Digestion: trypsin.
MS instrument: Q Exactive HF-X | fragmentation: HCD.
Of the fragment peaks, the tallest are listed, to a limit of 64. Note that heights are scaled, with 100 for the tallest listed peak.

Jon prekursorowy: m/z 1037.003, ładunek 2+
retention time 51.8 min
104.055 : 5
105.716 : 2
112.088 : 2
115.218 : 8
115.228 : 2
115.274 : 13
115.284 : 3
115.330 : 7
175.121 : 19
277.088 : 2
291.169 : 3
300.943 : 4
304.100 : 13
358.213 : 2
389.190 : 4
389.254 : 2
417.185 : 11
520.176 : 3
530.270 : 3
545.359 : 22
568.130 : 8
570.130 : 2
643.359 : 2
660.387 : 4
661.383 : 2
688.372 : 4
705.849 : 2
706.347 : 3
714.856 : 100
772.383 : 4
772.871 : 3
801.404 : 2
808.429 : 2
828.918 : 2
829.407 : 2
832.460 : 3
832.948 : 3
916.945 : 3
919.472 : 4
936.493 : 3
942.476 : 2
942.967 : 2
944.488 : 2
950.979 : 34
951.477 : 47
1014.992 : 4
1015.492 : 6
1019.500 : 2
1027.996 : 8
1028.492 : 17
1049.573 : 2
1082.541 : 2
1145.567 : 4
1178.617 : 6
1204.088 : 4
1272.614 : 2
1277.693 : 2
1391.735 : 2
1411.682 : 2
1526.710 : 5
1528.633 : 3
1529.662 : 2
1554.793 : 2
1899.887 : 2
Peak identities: imm. M 104.055, imm. R-NH3 112.088, y1 175.121, b3 304.100, a4 389.190, b4 417.185, b5 530.270, y4 545.359, y5-NH3 643.359, y5 660.387, y12-H2O^2+ 705.849, y12-NH3^2+ 706.347, y12^2+ 714.856, y14^2+ 828.918, y7-NH3 919.472, y7 936.493, y16^2+ 950.979, y16^2+ isotope 951.477, prec-H2O^2+ 1027.996, prec-NH3^2+ 1028.492, y8-NH3 1082.541, y12-NH3 1411.682, y13-NH3 1526.710, b14 1528.633
Best candidate: GDMLIDGGNTYFEDTIRR, 99%
Modifications: none
Chemical formula: C88H137N25O31S
Calculated monoisotopic mass: 2071.9633 Da
Intensity explained: 70%
Cleavages seen: 9 of 17
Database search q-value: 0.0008
Residues the ladder does not order: G1-D2, G7-Y11, F12-E13, T15-R17